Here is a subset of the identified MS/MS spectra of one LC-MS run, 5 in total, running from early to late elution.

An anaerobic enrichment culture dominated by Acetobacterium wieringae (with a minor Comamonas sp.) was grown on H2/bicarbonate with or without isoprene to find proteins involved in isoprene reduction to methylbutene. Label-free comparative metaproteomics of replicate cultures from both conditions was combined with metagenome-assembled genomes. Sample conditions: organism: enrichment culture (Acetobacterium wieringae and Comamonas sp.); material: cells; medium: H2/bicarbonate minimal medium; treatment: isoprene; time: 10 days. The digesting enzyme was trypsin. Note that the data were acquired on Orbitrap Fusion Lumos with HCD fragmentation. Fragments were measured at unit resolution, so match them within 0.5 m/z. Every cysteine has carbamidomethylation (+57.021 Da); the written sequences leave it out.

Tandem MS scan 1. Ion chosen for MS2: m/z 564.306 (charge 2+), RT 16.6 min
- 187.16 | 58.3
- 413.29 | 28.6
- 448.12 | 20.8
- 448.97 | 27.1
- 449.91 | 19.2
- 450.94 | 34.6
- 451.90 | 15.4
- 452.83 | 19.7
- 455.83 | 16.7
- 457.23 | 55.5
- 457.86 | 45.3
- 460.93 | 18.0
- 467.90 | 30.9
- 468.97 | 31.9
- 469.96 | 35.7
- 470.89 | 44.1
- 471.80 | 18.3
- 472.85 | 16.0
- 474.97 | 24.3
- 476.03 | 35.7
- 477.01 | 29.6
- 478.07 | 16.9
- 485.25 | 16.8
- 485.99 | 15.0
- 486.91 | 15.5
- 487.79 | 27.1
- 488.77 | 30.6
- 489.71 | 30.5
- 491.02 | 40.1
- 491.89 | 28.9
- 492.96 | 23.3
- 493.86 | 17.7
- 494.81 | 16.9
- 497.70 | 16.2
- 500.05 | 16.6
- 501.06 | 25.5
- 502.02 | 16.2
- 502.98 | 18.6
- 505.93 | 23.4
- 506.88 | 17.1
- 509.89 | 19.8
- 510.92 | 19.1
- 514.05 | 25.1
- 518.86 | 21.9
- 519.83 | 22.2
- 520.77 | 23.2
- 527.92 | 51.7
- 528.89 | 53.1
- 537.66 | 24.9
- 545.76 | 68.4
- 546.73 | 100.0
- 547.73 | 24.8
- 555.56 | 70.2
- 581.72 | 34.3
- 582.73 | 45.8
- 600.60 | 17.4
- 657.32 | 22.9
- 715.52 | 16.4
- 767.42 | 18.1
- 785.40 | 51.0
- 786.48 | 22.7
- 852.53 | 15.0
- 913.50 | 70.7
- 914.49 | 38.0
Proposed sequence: TIKKEDHEK (0.99)
Mods: none
Identified fragments:
- 187.16 | 58.3 a2
- 413.29 | 28.6 y3
- 448.12 | 20.8 ?
- 448.97 | 27.1 ?
- 449.91 | 19.2 ?
- 450.94 | 34.6 ?
- 451.90 | 15.4 ?
- 452.83 | 19.7 ?
- 455.83 | 16.7 ?
- 457.23 | 55.5 y7++
- 457.86 | 45.3 ?
- 460.93 | 18.0 ?
- 467.90 | 30.9 ?
- 468.97 | 31.9 ?
- 469.96 | 35.7 ?
- 470.89 | 44.1 ?
- 471.80 | 18.3 ?
- 472.85 | 16.0 ?
- 474.97 | 24.3 ?
- 476.03 | 35.7 ?
- 477.01 | 29.6 ?
- 478.07 | 16.9 ?
- 485.25 | 16.8 ?
- 485.99 | 15.0 ?
- 486.91 | 15.5 ?
- 487.79 | 27.1 ?
- 488.77 | 30.6 ?
- 489.71 | 30.5 ?
- 491.02 | 40.1 ?
- 491.89 | 28.9 ?
- 492.96 | 23.3 ?
- 493.86 | 17.7 ?
- 494.81 | 16.9 ?
- 497.70 | 16.2 ?
- 500.05 | 16.6 ?
- 501.06 | 25.5 ?
- 502.02 | 16.2 ?
- 502.98 | 18.6 ?
- 505.93 | 23.4 ?
- 506.88 | 17.1 ?
- 509.89 | 19.8 ?
- 510.92 | 19.1 ?
- 514.05 | 25.1 y8++
- 518.86 | 21.9 ?
- 519.83 | 22.2 ?
- 520.77 | 23.2 ?
- 527.92 | 51.7 ?
- 528.89 | 53.1 ?
- 537.66 | 24.9 ?
- 545.76 | 68.4 ?
- 546.73 | 100.0 ?
- 547.73 | 24.8 ?
- 555.56 | 70.2 precursor-H2O++
- 581.72 | 34.3 ?
- 582.73 | 45.8 ?
- 600.60 | 17.4 ?
- 657.32 | 22.9 y5
- 715.52 | 16.4 b6
- 767.42 | 18.1 y6-H2O
- 785.40 | 51.0 y6
- 786.48 | 22.7 y6 M+1
- 852.53 | 15.0 b7
- 913.50 | 70.7 y7
- 914.49 | 38.0 y7 M+1

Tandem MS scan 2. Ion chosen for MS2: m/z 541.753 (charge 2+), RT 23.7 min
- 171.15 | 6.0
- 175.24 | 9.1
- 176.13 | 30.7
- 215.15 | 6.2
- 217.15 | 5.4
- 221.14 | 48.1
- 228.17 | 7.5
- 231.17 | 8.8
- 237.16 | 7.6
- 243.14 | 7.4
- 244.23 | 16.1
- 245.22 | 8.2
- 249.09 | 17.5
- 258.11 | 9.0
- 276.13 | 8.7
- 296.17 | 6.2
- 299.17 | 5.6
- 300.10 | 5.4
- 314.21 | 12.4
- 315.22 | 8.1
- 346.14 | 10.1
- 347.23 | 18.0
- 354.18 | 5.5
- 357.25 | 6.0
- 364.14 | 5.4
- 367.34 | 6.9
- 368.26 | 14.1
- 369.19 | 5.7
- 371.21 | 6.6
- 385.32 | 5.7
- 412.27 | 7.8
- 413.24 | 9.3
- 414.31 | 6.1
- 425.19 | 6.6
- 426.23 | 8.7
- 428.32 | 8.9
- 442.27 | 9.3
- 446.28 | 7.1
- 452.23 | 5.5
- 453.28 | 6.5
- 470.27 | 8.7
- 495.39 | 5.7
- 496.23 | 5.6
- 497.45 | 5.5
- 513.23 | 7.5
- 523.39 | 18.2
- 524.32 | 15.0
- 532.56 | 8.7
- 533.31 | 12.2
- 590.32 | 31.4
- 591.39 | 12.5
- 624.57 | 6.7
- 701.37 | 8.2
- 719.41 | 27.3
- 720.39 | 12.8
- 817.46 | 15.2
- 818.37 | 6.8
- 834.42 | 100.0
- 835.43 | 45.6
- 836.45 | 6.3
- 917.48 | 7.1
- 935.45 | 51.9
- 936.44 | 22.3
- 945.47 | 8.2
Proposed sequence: FTDEGSVAEK (0.99)
Mods: none
Identified fragments:
- 171.15 | 6.0 ?
- 175.24 | 9.1 ?
- 176.13 | 30.7 ?
- 215.15 | 6.2 ?
- 217.15 | 5.4 ?
- 221.14 | 48.1 a2
- 228.17 | 7.5 ?
- 231.17 | 8.8 b2-H2O
- 237.16 | 7.6 ?
- 243.14 | 7.4 ?
- 244.23 | 16.1 ?
- 245.22 | 8.2 ?
- 249.09 | 17.5 b2
- 258.11 | 9.0 y2-H2O or y5-H2O++
- 276.13 | 8.7 y2
- 296.17 | 6.2 ?
- 299.17 | 5.6 ?
- 300.10 | 5.4 ?
- 314.21 | 12.4 ?
- 315.22 | 8.1 ?
- 346.14 | 10.1 b3-H2O
- 347.23 | 18.0 y3
- 354.18 | 5.5 ?
- 357.25 | 6.0 ?
- 364.14 | 5.4 b3
- 367.34 | 6.9 ?
- 368.26 | 14.1 ?
- 369.19 | 5.7 ?
- 371.21 | 6.6 ?
- 385.32 | 5.7 ?
- 412.27 | 7.8 ?
- 413.24 | 9.3 ?
- 414.31 | 6.1 ?
- 425.19 | 6.6 ?
- 426.23 | 8.7 ?
- 428.32 | 8.9 y4-H2O
- 442.27 | 9.3 ?
- 446.28 | 7.1 y4
- 452.23 | 5.5 ?
- 453.28 | 6.5 ?
- 470.27 | 8.7 ?
- 495.39 | 5.7 ?
- 496.23 | 5.6 ?
- 497.45 | 5.5 ?
- 513.23 | 7.5 ?
- 523.39 | 18.2 ?
- 524.32 | 15.0 ?
- 532.56 | 8.7 ?
- 533.31 | 12.2 y5
- 590.32 | 31.4 y6
- 591.39 | 12.5 y6 M+1
- 624.57 | 6.7 ?
- 701.37 | 8.2 y7-H2O
- 719.41 | 27.3 y7
- 720.39 | 12.8 y7 M+1
- 817.46 | 15.2 ?
- 818.37 | 6.8 ?
- 834.42 | 100.0 y8
- 835.43 | 45.6 y8 M+1
- 836.45 | 6.3 ?
- 917.48 | 7.1 y9-H2O
- 935.45 | 51.9 y9
- 936.44 | 22.3 b9
- 945.47 | 8.2 ?

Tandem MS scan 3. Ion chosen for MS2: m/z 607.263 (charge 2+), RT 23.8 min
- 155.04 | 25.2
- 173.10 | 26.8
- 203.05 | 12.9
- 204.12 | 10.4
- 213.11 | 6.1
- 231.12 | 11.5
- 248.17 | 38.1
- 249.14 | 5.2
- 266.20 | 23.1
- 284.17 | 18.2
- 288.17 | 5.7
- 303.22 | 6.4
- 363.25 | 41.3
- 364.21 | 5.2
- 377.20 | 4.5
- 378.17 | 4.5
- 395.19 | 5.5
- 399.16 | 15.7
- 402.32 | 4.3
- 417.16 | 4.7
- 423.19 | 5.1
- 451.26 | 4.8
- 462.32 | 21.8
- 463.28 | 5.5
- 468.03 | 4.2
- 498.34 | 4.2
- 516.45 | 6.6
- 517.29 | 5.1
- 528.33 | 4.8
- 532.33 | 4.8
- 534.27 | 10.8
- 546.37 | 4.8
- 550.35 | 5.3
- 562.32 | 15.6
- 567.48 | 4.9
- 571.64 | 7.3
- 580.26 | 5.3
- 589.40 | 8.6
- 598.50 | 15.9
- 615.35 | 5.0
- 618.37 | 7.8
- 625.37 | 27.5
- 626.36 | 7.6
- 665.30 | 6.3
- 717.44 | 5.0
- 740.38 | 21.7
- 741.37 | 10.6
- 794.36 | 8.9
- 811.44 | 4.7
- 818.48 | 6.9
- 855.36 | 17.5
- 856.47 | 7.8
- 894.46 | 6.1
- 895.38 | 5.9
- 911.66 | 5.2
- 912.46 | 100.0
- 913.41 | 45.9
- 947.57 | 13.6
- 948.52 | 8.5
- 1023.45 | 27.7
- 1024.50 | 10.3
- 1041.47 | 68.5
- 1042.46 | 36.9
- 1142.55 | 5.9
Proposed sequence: ATEGDDYVDTK (0.99)
Mods: none
Identified fragments:
- 155.04 | 25.2 b2-H2O
- 173.10 | 26.8 b2
- 203.05 | 12.9 ?
- 204.12 | 10.4 ?
- 213.11 | 6.1 ?
- 231.12 | 11.5 y2-NH3
- 248.17 | 38.1 y2
- 249.14 | 5.2 ?
- 266.20 | 23.1 ?
- 284.17 | 18.2 b3-H2O
- 288.17 | 5.7 ?
- 303.22 | 6.4 ?
- 363.25 | 41.3 y3
- 364.21 | 5.2 y3 M+1
- 377.20 | 4.5 ?
- 378.17 | 4.5 ?
- 395.19 | 5.5 ?
- 399.16 | 15.7 ?
- 402.32 | 4.3 ?
- 417.16 | 4.7 ?
- 423.19 | 5.1 ?
- 451.26 | 4.8 ?
- 462.32 | 21.8 y4
- 463.28 | 5.5 y4 M+1
- 468.03 | 4.2 ?
- 498.34 | 4.2 ?
- 516.45 | 6.6 ?
- 517.29 | 5.1 ?
- 528.33 | 4.8 ?
- 532.33 | 4.8 ?
- 534.27 | 10.8 ?
- 546.37 | 4.8 ?
- 550.35 | 5.3 ?
- 562.32 | 15.6 ?
- 567.48 | 4.9 ?
- 571.64 | 7.3 ?
- 580.26 | 5.3 ?
- 589.40 | 8.6 ?
- 598.50 | 15.9 precursor-H2O++
- 615.35 | 5.0 ?
- 618.37 | 7.8 ?
- 625.37 | 27.5 y5
- 626.36 | 7.6 y5 M+1
- 665.30 | 6.3 ?
- 717.44 | 5.0 ?
- 740.38 | 21.7 y6
- 741.37 | 10.6 y6 M+1
- 794.36 | 8.9 ?
- 811.44 | 4.7 ?
- 818.48 | 6.9 ?
- 855.36 | 17.5 y7
- 856.47 | 7.8 y7 M+1
- 894.46 | 6.1 y8-H2O
- 895.38 | 5.9 ?
- 911.66 | 5.2 ?
- 912.46 | 100.0 y8
- 913.41 | 45.9 y8 M+1
- 947.57 | 13.6 ?
- 948.52 | 8.5 ?
- 1023.45 | 27.7 y9-H2O
- 1024.50 | 10.3 y9-H2O M+1
- 1041.47 | 68.5 y9
- 1042.46 | 36.9 y9 M+1
- 1142.55 | 5.9 y10

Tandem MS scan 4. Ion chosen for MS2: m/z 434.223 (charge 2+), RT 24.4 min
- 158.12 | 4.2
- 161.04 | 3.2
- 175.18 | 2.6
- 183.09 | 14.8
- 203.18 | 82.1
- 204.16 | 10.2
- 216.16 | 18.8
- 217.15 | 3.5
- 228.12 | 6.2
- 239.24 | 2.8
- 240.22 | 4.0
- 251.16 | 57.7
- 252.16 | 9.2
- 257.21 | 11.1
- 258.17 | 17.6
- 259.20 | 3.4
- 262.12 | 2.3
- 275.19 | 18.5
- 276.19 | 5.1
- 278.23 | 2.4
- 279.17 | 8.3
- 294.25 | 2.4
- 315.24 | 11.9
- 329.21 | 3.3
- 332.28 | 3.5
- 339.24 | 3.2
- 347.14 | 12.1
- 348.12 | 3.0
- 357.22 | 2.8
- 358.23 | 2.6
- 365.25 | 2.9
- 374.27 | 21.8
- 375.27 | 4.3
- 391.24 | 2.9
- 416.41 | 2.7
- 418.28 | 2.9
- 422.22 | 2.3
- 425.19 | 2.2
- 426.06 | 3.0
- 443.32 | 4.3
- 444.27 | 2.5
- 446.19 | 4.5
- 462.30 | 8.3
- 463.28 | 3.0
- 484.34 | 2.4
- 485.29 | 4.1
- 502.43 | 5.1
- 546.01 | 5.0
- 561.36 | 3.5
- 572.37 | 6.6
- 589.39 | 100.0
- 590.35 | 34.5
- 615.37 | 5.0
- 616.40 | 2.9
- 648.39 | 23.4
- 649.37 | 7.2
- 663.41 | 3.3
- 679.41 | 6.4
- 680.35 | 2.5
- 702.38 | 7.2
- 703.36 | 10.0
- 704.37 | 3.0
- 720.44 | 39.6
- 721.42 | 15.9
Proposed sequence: FMSQVQK (0.99)
Mods: none
Identified fragments:
- 158.12 | 4.2 ?
- 161.04 | 3.2 ?
- 175.18 | 2.6 ?
- 183.09 | 14.8 ?
- 203.18 | 82.1 ?
- 204.16 | 10.2 ?
- 216.16 | 18.8 ?
- 217.15 | 3.5 ?
- 228.12 | 6.2 ?
- 239.24 | 2.8 ?
- 240.22 | 4.0 ?
- 251.16 | 57.7 a2
- 252.16 | 9.2 ?
- 257.21 | 11.1 y2-H2O
- 258.17 | 17.6 y2-NH3
- 259.20 | 3.4 ?
- 262.12 | 2.3 ?
- 275.19 | 18.5 y2
- 276.19 | 5.1 ?
- 278.23 | 2.4 ?
- 279.17 | 8.3 b2
- 294.25 | 2.4 ?
- 315.24 | 11.9 ?
- 329.21 | 3.3 ?
- 332.28 | 3.5 ?
- 339.24 | 3.2 ?
- 347.14 | 12.1 ?
- 348.12 | 3.0 ?
- 357.22 | 2.8 y3-NH3
- 358.23 | 2.6 ?
- 365.25 | 2.9 ?
- 374.27 | 21.8 y3
- 375.27 | 4.3 y3 M+1
- 391.24 | 2.9 ?
- 416.41 | 2.7 ?
- 418.28 | 2.9 ?
- 422.22 | 2.3 ?
- 425.19 | 2.2 ?
- 426.06 | 3.0 ?
- 443.32 | 4.3 ?
- 444.27 | 2.5 ?
- 446.19 | 4.5 ?
- 462.30 | 8.3 ?
- 463.28 | 3.0 ?
- 484.34 | 2.4 ?
- 485.29 | 4.1 y4-NH3
- 502.43 | 5.1 y4
- 546.01 | 5.0 ?
- 561.36 | 3.5 ?
- 572.37 | 6.6 y5-NH3
- 589.39 | 100.0 y5
- 590.35 | 34.5 y5 M+1
- 615.37 | 5.0 ?
- 616.40 | 2.9 ?
- 648.39 | 23.4 ?
- 649.37 | 7.2 ?
- 663.41 | 3.3 ?
- 679.41 | 6.4 ?
- 680.35 | 2.5 ?
- 702.38 | 7.2 y6-H2O
- 703.36 | 10.0 b6-H2O or y6-NH3
- 704.37 | 3.0 ?
- 720.44 | 39.6 y6
- 721.42 | 15.9 b6

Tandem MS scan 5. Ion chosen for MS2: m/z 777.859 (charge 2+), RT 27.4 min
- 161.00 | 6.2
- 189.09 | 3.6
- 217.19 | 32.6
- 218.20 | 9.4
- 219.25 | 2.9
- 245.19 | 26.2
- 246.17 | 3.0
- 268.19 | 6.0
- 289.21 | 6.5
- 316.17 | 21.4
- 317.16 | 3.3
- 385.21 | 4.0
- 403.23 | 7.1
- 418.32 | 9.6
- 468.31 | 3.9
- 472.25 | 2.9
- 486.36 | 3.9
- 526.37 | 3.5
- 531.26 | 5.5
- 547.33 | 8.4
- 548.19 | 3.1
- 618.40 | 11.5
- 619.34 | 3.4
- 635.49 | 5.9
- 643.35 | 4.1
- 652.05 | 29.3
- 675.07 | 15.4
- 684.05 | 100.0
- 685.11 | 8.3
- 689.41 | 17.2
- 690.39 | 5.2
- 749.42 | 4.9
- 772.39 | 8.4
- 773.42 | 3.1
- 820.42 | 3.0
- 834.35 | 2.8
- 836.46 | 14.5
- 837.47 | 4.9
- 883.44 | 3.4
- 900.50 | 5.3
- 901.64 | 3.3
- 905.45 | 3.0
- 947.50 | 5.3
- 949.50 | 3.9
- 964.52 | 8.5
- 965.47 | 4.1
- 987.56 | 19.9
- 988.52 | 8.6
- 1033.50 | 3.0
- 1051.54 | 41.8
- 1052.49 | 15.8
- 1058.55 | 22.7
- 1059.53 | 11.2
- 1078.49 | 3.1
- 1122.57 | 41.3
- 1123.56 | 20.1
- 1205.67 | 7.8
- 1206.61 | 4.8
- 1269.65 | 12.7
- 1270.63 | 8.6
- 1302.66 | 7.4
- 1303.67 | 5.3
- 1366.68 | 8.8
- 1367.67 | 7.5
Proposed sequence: STPFASQM[Oxidation]AAEEAAK (0.99)
Mods: oxidation on M8
Identified fragments:
- 161.00 | 6.2 ?
- 189.09 | 3.6 b2
- 217.19 | 32.6 ?
- 218.20 | 9.4 y2
- 219.25 | 2.9 ?
- 245.19 | 26.2 ?
- 246.17 | 3.0 ?
- 268.19 | 6.0 b3-H2O
- 289.21 | 6.5 y3
- 316.17 | 21.4 ?
- 317.16 | 3.3 ?
- 385.21 | 4.0 ?
- 403.23 | 7.1 ?
- 418.32 | 9.6 y4
- 468.31 | 3.9 ?
- 472.25 | 2.9 ?
- 486.36 | 3.9 b5-H2O
- 526.37 | 3.5 y10++
- 531.26 | 5.5 ?
- 547.33 | 8.4 y5
- 548.19 | 3.1 y5 M+1
- 618.40 | 11.5 y6
- 619.34 | 3.4 y6 M+1
- 635.49 | 5.9 y12++
- 643.35 | 4.1 ?
- 652.05 | 29.3 ?
- 675.07 | 15.4 y13-H2O++
- 684.05 | 100.0 y13++
- 685.11 | 8.3 ?
- 689.41 | 17.2 y7
- 690.39 | 5.2 y7 M+1
- 749.42 | 4.9 ?
- 772.39 | 8.4 ?
- 773.42 | 3.1 ?
- 820.42 | 3.0 ?
- 834.35 | 2.8 ?
- 836.46 | 14.5 y8
- 837.47 | 4.9 y8 M+1
- 883.44 | 3.4 ?
- 900.50 | 5.3 ?
- 901.64 | 3.3 ?
- 905.45 | 3.0 ?
- 947.50 | 5.3 y9-NH3
- 949.50 | 3.9 ?
- 964.52 | 8.5 y9
- 965.47 | 4.1 y9 M+1
- 987.56 | 19.9 ?
- 988.52 | 8.6 ?
- 1033.50 | 3.0 y10-H2O
- 1051.54 | 41.8 y10
- 1052.49 | 15.8 y10 M+1
- 1058.55 | 22.7 ?
- 1059.53 | 11.2 ?
- 1078.49 | 3.1 ?
- 1122.57 | 41.3 y11
- 1123.56 | 20.1 y11 M+1
- 1205.67 | 7.8 ?
- 1206.61 | 4.8 ?
- 1269.65 | 12.7 y12
- 1270.63 | 8.6 y12 M+1
- 1302.66 | 7.4 ?
- 1303.67 | 5.3 ?
- 1366.68 | 8.8 y13
- 1367.67 | 7.5 y13 M+1